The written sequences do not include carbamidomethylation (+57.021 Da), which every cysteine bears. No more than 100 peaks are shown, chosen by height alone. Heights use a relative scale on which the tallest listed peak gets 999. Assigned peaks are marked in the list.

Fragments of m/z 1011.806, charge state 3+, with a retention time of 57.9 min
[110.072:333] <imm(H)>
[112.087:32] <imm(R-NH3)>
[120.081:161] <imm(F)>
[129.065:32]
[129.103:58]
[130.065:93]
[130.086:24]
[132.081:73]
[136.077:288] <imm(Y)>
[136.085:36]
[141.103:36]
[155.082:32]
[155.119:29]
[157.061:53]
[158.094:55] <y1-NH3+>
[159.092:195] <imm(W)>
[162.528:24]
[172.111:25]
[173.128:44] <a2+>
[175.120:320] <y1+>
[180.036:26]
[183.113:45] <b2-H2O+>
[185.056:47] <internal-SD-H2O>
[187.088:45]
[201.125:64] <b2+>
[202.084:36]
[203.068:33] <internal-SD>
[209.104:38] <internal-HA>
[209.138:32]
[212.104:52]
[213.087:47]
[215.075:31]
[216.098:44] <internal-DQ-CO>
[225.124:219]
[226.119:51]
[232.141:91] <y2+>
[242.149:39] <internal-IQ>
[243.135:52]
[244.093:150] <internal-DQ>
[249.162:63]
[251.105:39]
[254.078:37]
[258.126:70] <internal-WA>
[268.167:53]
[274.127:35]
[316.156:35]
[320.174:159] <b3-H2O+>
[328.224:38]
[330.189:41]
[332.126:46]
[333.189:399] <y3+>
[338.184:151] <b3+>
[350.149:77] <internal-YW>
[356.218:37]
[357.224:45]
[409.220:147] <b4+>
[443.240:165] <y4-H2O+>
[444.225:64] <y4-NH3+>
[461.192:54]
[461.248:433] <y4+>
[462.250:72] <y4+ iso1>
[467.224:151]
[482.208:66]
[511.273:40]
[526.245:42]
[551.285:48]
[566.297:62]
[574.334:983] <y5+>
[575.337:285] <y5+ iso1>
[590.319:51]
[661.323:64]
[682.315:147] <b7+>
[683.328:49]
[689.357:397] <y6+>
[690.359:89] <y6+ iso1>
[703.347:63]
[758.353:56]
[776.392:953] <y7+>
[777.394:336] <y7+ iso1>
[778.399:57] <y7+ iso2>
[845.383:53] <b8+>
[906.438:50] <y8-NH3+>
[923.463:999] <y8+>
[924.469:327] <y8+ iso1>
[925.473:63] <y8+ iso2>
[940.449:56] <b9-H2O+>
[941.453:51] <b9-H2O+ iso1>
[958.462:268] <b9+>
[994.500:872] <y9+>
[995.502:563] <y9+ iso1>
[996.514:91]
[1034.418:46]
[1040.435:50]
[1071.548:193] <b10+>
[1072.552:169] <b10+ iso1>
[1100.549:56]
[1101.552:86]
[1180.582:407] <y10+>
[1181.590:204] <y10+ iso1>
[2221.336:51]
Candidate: SLHATGDYLLSSSDDQYWAFSDIQTGR
Probability: 99%
Modified residues: none | Molecular formula: C133H193N35O47 | Calculated monoisotopic mass: 3032.3788 Da | Share of listed intensity explained: 81% | Bond coverage: 17 of 26 | Protein's organism: Homo sapiens | Precursor neutral mass: 3032.396 Da

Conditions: The sample was taken from Homo sapiens. Fragmentation technique: HCD.